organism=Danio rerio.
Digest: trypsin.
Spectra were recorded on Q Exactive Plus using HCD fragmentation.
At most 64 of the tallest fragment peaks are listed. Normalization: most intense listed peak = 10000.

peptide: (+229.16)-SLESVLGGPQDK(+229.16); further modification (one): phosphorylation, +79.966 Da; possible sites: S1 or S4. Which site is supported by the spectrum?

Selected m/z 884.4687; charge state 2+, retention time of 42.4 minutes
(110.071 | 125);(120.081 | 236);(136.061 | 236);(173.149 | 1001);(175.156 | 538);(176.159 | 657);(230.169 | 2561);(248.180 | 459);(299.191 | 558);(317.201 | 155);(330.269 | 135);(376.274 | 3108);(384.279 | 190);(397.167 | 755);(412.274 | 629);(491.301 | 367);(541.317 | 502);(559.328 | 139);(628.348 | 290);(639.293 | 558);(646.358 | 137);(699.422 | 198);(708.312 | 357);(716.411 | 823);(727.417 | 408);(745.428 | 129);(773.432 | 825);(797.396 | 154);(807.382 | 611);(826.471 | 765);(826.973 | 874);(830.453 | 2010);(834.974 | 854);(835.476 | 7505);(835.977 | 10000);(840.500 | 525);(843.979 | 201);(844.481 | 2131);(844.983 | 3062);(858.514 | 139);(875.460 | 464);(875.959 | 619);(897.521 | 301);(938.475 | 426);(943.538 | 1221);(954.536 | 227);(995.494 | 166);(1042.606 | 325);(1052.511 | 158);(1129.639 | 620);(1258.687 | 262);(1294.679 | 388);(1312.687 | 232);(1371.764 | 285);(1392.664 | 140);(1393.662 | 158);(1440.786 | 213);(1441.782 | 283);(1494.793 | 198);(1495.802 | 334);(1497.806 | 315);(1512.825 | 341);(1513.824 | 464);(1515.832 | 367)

It is on S1, making the peptide (+229.16)-S(+79.97)LESVLGGPQDK(+229.16). For b1 at 397.167, b3 at 639.293 and y9 at 1129.639, S1 gives a match and placement on S4 gives none.

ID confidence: 0.99
Peaks accounted for:
* 376.274 = y1 +K(+229.16)
* 491.301 = y2 +D
* 716.411 = y4 +PQ
* 773.432 = y5 +G
* 830.453 = y6 +G
* 943.538 = y7 +L
* 1042.606 = y8 +V
* 1129.639 = y9 +S
* 1258.687 = y10 +E
* 1371.764 = y11 +L
* 397.167 = b1 +(+229.16)-S(+79.97)
* 639.293 = b3 +LE
* 938.475 = b6 +SVL
* 995.494 = b7 +G
* 1052.511 = b8 +G
* 1392.664 = b11 +PQD
* 412.274 = b2-H3PO4
* 541.317 = b3-H3PO4
* 628.348 = b4-H3PO4
* 708.312 = b4-H2O
* 727.417 = b5-H3PO4
* 807.382 = b5-H2O
* 840.500 = b6-H3PO4
* 897.521 = b7-H3PO4
* 954.536 = b8-H3PO4
* 1294.679 = b11-H3PO4
* 835.476 = p-H3PO4(2+)
* 875.460 = p-H2O(2+)
* 875.959 = p-NH3(2+)
* 230.169 = whole tag
* 835.977 = p-H3PO4(2+) isotope
* 1393.662 = b11 isotope